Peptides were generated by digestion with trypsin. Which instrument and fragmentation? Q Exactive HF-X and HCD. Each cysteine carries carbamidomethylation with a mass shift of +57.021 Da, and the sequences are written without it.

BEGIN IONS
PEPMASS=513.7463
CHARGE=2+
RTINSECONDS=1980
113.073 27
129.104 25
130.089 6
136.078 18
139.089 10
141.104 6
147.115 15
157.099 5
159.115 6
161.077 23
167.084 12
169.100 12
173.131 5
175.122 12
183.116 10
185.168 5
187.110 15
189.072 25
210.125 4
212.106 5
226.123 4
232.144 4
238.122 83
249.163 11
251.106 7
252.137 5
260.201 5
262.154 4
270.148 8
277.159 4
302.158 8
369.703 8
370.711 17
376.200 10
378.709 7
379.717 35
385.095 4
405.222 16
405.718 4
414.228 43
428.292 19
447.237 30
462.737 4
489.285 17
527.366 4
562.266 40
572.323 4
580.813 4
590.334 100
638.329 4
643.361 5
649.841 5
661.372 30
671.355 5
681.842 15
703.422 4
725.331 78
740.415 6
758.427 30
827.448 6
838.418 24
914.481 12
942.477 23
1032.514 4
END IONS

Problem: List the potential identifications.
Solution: GMIYDSQGR
Conf.: 99%

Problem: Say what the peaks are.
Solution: 136.078 is imm(Y), 161.077 is a2, 175.122 is y1, 189.072 is b2, 232.144 is y2, 302.158 is b3, 447.237 is y4, 562.266 is y5, 725.331 is y6, 838.418 is y7

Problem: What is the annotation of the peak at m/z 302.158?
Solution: That peak, m/z 302.158, is b3: the first 3 residues (GMI), charge 1+.

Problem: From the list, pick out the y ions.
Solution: y1, y2, y4, y5, y6 and y7.